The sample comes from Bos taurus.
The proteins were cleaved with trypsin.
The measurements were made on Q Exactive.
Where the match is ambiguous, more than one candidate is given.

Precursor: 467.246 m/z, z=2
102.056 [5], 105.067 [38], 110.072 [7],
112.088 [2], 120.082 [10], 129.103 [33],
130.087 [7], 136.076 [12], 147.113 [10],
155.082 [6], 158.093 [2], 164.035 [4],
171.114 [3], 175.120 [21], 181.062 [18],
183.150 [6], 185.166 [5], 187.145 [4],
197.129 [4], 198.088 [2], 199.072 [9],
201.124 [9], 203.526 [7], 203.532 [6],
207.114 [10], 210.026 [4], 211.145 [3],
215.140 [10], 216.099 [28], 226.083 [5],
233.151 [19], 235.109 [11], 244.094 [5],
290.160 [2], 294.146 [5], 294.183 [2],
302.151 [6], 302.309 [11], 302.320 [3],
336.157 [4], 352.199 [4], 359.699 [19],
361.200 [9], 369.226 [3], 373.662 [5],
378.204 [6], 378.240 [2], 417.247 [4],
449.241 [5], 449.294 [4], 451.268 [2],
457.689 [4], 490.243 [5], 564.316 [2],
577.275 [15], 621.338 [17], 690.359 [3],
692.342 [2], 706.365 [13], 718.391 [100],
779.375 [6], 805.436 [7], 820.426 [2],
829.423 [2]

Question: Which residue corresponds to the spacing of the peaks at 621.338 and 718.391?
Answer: Gap of 97.053 observed, consistent with residue mass 97.053 for proline (P).

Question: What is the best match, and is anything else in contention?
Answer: SQPGFLER (0.99)

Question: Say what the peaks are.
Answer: 175.120 (y_1); 417.247 (y_3); 564.316 (y_4); 621.338 (y_5); 718.391 (y_6); 359.699 (y_6 2+); 216.099 (b_2); 158.093 (y_1-NH3); 829.423 (y_7-NH3); 198.088 (b_2-H2O); 199.072 (b_2-NH3); 302.151 (int PGF); 102.056 (immonium E); 112.088 (immonium R-NH3); 120.082 (immonium F)

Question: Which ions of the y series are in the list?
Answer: y1, y3, y4, y5 and y6.

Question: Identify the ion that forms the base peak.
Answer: m/z 718.391 represents y_6, namely the last 6 residues (PGFLER), charge 1+.

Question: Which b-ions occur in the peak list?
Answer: b2.

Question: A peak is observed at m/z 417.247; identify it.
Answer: mz=417.247; ion=y_3; description=the last 3 residues (LER), charge 1+